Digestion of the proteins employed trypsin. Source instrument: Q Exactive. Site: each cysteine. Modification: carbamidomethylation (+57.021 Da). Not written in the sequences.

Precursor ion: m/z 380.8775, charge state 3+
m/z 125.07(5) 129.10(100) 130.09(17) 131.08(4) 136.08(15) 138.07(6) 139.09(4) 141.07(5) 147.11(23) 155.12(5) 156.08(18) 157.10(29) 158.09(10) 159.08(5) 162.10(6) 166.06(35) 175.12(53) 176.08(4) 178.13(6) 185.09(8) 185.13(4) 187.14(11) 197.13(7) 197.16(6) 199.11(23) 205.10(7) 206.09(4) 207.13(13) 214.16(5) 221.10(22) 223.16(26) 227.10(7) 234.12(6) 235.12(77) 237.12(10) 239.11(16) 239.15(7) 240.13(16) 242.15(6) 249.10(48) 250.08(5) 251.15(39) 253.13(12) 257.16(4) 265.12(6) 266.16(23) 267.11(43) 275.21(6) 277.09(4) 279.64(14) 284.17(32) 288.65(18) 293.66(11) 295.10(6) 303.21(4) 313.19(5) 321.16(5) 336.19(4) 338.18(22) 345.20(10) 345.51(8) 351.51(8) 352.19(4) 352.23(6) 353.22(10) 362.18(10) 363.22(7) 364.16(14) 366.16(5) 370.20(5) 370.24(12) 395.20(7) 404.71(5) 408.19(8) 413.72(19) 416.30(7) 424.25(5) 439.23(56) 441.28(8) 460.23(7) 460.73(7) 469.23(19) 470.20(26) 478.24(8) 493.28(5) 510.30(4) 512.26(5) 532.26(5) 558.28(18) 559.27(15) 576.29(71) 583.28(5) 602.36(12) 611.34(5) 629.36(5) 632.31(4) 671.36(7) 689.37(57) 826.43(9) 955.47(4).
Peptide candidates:
1. KQLASTMPHK (0.90)
PTMs: none; Monoisotopic mass: 1139.6121 Da; Precursor mass error: -1.3 ppm; Observed mass: 1139.611 Da; Order not fixed by the main ion series: S5-T6, M7-P8
Ion assignments:
129.10,y1-H2O
130.09,y1-NH3
147.11,y1
239.15,b2-H2O
240.13,b2-NH3
257.16,b2
266.16,y2-H2O
284.17,y2
338.18,y9^3+
352.23,b3-H2O
353.22,b3-NH3
370.24,b3
424.25,b4-NH3
441.28,b4
510.30,b5-H2O
512.26,y4
629.36,b6